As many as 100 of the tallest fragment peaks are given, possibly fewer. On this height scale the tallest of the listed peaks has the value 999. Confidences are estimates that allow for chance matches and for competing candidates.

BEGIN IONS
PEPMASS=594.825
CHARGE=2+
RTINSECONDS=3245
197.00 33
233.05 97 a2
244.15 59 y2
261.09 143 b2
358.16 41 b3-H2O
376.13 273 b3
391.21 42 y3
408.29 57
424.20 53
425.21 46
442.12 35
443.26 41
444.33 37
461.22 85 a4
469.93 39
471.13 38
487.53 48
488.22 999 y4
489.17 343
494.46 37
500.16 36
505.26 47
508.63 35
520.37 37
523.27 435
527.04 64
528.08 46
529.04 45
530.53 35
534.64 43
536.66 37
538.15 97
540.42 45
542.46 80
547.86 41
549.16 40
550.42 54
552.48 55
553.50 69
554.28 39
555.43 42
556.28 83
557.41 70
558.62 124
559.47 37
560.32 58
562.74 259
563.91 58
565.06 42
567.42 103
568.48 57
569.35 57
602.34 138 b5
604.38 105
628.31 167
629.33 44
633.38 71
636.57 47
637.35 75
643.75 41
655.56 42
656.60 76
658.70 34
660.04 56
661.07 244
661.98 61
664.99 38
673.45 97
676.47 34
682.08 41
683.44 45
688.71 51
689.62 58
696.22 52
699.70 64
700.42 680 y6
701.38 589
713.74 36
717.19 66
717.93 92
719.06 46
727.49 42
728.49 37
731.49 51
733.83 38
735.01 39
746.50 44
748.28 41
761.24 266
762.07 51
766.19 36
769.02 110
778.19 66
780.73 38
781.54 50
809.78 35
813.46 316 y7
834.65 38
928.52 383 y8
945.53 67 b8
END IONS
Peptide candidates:
1) M[+15.9949]LDLLVPM[+15.9949]PK, 0.99
Calculated mass: 1187.6294 Da
Share of listed intensity explained: 34%

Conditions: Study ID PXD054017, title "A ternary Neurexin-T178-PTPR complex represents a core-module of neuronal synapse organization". Species listed for the study: Mus musculus and Rattus norvegicus. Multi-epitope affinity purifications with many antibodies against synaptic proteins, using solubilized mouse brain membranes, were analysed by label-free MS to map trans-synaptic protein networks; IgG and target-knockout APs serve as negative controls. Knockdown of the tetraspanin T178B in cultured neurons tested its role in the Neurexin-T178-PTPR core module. The sample: material: brain membrane fraction; treatment: affinity purification with anti-CAC1E; method: Orbitrap Elite, CID top10. The peptides result from digestion with trypsin. Fragmentation: CID. Expect fragment mass errors of up to 0.5 m/z.